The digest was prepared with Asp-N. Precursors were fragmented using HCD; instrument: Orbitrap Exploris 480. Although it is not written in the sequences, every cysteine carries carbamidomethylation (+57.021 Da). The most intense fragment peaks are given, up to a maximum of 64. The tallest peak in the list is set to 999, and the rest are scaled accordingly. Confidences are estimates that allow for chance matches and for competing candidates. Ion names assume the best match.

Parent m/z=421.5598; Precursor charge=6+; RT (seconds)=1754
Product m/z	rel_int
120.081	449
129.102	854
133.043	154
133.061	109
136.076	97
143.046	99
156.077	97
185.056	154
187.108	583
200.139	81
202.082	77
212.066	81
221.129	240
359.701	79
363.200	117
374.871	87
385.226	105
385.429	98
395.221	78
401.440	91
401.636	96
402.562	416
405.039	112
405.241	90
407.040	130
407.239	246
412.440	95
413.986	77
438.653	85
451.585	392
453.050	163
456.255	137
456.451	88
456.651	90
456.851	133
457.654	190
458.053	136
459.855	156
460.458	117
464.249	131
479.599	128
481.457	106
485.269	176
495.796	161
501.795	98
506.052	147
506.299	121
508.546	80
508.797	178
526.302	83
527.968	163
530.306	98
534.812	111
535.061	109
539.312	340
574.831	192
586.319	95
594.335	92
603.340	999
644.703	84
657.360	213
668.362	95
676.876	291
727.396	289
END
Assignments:
- 363.200: y3
- 464.249: y4
- 495.796: y8++
- 539.312: y9++
- 574.831: y10++
- 603.340: y11++
- 402.562: y11+++
- 676.876: y12++
- 451.585: y12+++
- 727.396: y13++
- 485.269: y13+++
- 527.968: y14+++
- 530.306: y9-H2O++
- 594.335: y11-H2O++
- 668.362: y12-NH3++
- 212.066: b2-H2O
- 202.082: a2
- 200.139: internal AK
- 120.081: imm. F
- 133.043: imm. C(cam)
Leading candidate: DNCNVRIAKTFGASKRKNTTRS
Reliability: good, 90%
Modified residues: only the fixed ones
Elemental formula: C103H178N38O34S
Calculated mass: 2523.3088 Da
Precursor error: +2.5 ppm
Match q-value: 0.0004